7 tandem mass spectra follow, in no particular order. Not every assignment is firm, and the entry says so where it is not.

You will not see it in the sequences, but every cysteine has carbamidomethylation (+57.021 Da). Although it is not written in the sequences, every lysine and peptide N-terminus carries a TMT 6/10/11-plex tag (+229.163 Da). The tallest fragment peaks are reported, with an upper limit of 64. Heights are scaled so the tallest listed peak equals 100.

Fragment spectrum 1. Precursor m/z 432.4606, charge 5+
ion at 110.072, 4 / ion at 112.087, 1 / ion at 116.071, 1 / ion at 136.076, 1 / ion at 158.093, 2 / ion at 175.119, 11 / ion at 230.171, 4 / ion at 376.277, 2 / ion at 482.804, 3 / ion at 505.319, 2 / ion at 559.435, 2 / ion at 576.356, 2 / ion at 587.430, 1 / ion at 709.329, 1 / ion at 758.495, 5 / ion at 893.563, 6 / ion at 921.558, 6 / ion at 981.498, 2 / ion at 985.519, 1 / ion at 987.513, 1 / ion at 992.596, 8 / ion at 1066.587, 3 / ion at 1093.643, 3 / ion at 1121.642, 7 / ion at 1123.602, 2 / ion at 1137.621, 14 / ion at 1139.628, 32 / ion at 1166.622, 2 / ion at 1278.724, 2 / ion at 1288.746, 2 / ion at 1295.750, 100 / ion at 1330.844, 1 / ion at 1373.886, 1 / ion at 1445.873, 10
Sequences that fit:
1. KAGSGKNDHAEK | 90%
Mods: only the fixed ones
Monoisotopic mass: 2157.2677 Da
Matched intensity: 11%
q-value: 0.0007
Measured neutral mass: 2157.267 Da
Labelled peaks:
110.072 → imm(H)
230.171 → tag ion
376.277 → y_1
505.319 → y_2
559.435 → a_1
576.356 → y_3
587.430 → b_1
1330.844 → b_7
1445.873 → b_8

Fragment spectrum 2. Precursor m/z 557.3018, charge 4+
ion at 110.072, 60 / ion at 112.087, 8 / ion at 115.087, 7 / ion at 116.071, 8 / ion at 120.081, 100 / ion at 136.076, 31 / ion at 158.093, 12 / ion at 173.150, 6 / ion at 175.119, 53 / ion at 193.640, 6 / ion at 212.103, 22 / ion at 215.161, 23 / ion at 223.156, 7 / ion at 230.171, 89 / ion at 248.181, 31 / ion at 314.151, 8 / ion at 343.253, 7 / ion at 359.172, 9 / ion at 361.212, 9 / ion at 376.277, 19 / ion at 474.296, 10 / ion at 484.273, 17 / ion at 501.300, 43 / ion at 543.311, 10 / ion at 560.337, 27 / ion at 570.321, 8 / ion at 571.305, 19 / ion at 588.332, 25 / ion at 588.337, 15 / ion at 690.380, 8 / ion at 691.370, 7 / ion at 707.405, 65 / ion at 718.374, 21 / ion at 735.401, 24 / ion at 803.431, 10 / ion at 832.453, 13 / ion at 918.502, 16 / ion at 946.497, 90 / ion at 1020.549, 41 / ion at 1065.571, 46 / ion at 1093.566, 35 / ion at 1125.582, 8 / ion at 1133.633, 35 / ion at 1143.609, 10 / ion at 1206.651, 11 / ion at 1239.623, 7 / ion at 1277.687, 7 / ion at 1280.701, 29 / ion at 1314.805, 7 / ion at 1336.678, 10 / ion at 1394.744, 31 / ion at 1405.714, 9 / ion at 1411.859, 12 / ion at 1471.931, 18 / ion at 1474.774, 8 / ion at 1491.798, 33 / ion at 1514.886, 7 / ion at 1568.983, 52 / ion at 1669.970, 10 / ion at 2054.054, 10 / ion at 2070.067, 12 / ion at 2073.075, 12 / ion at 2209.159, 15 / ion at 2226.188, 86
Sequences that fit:
1. RDSFPNFLACKQER | 99%
Mods: only the fixed ones
Monoisotopic mass: 2225.1781 Da
Matched intensity: 69%
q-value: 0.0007
Measured neutral mass: 2225.178 Da
Labelled peaks:
112.087 → imm(R-NH3)
120.081 → imm(F)
158.093 → y_1-NH3
175.119 → y_1
193.640 → b_1++
212.103 → int(PN)
230.171 → tag ion
359.172 → int(FPN)
484.273 → b_2-NH3
501.300 → b_2
560.337 → a_3
570.321 → b_3-H2O
571.305 → b_3-NH3
588.332 → b_3
707.405 → a_4
718.374 → b_4-NH3
735.401 → b_4
832.453 → b_5
918.502 → a_6
946.497 → b_6
1020.549 → y_6
1065.571 → a_7
1093.566 → b_7
1133.633 → y_7
1206.651 → b_8
1277.687 → b_9
1280.701 → y_8
1394.744 → y_9
1474.774 → y_10-NH3
1491.798 → y_10
2226.188 → parent

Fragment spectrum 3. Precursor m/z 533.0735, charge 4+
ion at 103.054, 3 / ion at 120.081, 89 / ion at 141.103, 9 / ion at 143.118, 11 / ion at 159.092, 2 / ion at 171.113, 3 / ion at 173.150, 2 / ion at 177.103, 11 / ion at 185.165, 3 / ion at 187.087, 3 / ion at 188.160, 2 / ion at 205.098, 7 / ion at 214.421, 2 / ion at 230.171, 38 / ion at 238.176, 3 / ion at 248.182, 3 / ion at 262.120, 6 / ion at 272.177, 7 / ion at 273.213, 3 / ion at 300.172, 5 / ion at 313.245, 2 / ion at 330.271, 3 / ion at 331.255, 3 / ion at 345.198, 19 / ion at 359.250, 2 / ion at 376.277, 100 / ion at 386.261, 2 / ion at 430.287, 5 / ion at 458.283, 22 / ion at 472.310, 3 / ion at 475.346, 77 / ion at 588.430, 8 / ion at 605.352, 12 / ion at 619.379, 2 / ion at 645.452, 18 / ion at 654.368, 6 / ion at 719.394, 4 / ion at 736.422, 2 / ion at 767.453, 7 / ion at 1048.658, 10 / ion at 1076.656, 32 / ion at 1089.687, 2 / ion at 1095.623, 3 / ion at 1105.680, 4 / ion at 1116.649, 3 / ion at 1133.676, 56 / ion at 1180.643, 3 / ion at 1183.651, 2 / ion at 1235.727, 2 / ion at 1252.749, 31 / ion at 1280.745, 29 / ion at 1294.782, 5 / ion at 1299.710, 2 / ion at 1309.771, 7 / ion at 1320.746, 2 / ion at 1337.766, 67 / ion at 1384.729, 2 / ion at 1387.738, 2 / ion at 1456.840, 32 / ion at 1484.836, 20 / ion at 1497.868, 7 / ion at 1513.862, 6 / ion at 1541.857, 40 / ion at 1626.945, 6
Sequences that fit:
1. DIFNKGFGFGLVK | 99%
Mods: only the fixed ones
Monoisotopic mass: 2128.2653 Da
Matched intensity: 88%
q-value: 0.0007
Measured neutral mass: 2128.265 Da
Labelled peaks:
120.081 → imm(F)
143.118 → int(GL-CO)
171.113 → int(GL)
177.103 → int(GF-CO)
205.098 → int(GF)
230.171 → tag ion
238.176 → y_2++
262.120 → int(FN)
345.198 → b_1
359.250 → y_1-NH3
376.277 → y_1
430.287 → a_2
458.283 → b_2
472.310 → int(NK)
475.346 → y_2
588.430 → y_3
605.352 → b_3
619.379 → int(FNK)
645.452 → y_4
719.394 → b_4
1048.658 → a_5
1076.656 → b_5
1105.680 → a_6
1116.649 → b_6-NH3
1133.676 → b_6
1252.749 → a_7
1280.745 → b_7
1309.771 → a_8
1320.746 → b_8-NH3
1337.766 → b_8
1456.840 → a_9
1484.836 → b_9
1513.862 → a_10
1541.857 → b_10

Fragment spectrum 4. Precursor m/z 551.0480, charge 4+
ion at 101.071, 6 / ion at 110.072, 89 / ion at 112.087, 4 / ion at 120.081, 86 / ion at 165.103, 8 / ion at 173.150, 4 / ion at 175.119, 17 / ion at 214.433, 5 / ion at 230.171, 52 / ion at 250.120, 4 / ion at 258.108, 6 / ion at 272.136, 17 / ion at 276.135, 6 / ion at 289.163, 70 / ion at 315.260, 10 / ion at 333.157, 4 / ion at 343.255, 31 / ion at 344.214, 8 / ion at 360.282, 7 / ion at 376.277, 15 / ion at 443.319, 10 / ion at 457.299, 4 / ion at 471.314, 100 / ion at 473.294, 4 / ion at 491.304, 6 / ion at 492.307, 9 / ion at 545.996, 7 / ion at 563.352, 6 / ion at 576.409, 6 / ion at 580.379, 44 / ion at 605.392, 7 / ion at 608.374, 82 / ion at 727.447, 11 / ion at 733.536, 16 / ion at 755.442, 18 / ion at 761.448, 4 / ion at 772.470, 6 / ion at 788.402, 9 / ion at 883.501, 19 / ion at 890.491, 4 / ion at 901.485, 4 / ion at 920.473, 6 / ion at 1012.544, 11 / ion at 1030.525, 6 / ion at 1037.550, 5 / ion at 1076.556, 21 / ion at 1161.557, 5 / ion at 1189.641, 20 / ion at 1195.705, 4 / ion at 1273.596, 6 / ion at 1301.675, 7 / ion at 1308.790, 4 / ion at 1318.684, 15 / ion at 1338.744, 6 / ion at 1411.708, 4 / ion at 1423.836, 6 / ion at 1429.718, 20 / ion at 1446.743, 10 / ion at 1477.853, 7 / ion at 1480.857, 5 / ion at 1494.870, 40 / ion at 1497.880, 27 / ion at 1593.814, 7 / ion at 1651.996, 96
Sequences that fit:
1. LQHFQELGEEKDNR | 99%
Mods: only the fixed ones
Monoisotopic mass: 2200.1642 Da
Matched intensity: 69%
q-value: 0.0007
Measured neutral mass: 2200.163 Da
Labelled peaks:
101.071 → imm(Q)
110.072 → imm(H)
112.087 → imm(R-NH3)
120.081 → imm(F)
175.119 → y_1
230.171 → tag ion
258.108 → int(QE)
272.136 → y_2-NH3
276.135 → int(FQ)
289.163 → y_2
315.260 → a_1
343.255 → b_1
443.319 → a_2
471.314 → b_2
473.294 → int(KD)
580.379 → a_3
608.374 → b_3
727.447 → a_4
755.442 → b_4
761.448 → y_4
788.402 → y_11-H2O++
883.501 → b_5
890.491 → y_5
1012.544 → b_6
1076.556 → y_7
1189.641 → y_8
1318.684 → y_9
1429.718 → y_10-NH3
1446.743 → y_10
1593.814 → y_11

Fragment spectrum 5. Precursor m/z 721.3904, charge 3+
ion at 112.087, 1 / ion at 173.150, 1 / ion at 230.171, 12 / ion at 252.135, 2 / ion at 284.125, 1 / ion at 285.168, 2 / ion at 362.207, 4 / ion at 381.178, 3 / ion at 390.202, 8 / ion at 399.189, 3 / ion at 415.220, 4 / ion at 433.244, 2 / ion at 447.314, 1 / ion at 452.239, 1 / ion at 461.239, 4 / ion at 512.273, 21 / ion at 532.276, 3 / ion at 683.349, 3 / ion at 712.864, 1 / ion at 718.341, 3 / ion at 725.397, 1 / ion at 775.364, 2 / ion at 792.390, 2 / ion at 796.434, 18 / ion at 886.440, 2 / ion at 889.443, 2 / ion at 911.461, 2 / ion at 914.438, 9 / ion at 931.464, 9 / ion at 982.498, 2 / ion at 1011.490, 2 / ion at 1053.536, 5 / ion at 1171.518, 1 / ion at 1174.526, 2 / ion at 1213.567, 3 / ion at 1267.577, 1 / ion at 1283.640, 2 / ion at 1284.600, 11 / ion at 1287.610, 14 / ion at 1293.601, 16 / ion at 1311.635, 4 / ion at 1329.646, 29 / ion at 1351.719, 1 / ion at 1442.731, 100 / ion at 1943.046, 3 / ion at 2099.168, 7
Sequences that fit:
1. AAAM(ox)ANNLQKGSAGPMR | 60%
2. none of these | 40%
Measured neutral mass: 2161.149 Da
Labelled peaks:
112.087 → imm(R-NH3)
230.171 → tag ion
889.443 → b_7
931.464 → y_16++

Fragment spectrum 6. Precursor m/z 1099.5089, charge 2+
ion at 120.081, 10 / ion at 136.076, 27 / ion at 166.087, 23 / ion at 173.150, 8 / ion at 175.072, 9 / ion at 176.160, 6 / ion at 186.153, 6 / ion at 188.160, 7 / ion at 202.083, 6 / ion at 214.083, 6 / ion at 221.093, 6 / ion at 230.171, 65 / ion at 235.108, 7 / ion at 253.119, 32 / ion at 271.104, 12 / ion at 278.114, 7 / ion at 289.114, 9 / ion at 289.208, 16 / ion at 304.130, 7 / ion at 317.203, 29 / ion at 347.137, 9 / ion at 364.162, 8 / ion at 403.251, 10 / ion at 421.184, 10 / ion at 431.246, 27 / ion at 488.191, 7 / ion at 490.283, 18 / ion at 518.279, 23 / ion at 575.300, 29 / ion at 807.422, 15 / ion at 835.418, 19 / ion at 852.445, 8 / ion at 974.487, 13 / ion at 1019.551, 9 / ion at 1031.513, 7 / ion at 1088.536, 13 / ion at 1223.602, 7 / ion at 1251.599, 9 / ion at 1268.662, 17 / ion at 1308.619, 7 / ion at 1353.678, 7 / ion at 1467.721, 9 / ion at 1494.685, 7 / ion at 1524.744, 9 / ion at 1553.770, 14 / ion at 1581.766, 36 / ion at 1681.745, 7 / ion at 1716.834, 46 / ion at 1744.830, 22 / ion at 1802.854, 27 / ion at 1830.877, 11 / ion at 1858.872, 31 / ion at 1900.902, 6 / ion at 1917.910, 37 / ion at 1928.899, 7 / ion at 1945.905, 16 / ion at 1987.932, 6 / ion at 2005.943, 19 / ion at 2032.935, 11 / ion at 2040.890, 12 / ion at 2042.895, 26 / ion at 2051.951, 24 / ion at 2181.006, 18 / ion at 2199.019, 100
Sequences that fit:
1. SSPTEGCNDAFVEVGM(ox)PR | 60%
2. none of these | 40%
Measured neutral mass: 2197.003 Da
Labelled peaks:
120.081 → imm(F)
230.171 → tag ion
289.208 → a_1
317.203 → b_1
575.300 → y_5
1494.685 → b_12

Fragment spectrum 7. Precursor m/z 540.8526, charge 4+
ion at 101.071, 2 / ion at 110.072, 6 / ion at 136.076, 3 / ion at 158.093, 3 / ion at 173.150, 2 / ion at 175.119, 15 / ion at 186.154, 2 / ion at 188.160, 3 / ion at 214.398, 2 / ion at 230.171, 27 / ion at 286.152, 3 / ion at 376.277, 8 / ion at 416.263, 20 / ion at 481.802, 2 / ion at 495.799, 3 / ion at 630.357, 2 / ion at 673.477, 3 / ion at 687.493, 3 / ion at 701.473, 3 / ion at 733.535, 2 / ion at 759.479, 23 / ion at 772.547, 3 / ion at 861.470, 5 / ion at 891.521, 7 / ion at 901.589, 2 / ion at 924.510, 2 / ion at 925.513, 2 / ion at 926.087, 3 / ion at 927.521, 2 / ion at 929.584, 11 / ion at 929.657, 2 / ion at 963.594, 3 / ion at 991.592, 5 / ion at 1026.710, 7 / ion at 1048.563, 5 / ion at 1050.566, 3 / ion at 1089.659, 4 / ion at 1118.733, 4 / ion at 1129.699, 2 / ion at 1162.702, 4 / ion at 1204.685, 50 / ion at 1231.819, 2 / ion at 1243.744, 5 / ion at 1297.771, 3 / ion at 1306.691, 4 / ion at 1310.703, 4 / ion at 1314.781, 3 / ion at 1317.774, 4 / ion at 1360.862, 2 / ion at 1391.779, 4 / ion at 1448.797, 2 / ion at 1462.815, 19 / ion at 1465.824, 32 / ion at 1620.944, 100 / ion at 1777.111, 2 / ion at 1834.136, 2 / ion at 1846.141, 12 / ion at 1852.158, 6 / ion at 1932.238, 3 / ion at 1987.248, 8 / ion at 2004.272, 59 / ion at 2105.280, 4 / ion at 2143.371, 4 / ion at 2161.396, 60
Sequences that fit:
1. NKVEISNAIKK | 90%
Mods: only the fixed ones
Monoisotopic mass: 2159.3813 Da
Matched intensity: 13%
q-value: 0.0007
Measured neutral mass: 2159.381 Da
Labelled peaks:
230.171 → tag ion
376.277 → y_1
673.477 → a_2
701.473 → b_2
733.535 → y_2
772.547 → a_3
901.589 → a_4
929.584 → b_4
1118.733 → y_6
1129.699 → b_6
1231.819 → y_7
1243.744 → b_7
1314.781 → b_8
1360.862 → y_8

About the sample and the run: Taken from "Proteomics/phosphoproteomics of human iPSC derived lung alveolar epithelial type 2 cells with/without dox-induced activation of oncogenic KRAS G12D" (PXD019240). This one is from Homo sapiens. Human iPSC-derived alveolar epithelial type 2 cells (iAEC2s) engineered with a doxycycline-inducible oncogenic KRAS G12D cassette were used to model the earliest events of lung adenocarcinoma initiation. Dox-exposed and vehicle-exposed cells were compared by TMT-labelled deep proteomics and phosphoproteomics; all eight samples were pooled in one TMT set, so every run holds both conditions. Proteins were proteolysed with trypsin. MS/MS acquired on Q Exactive HF-X. Fragments with a clear isotope pattern were recalculated as singly charged ions.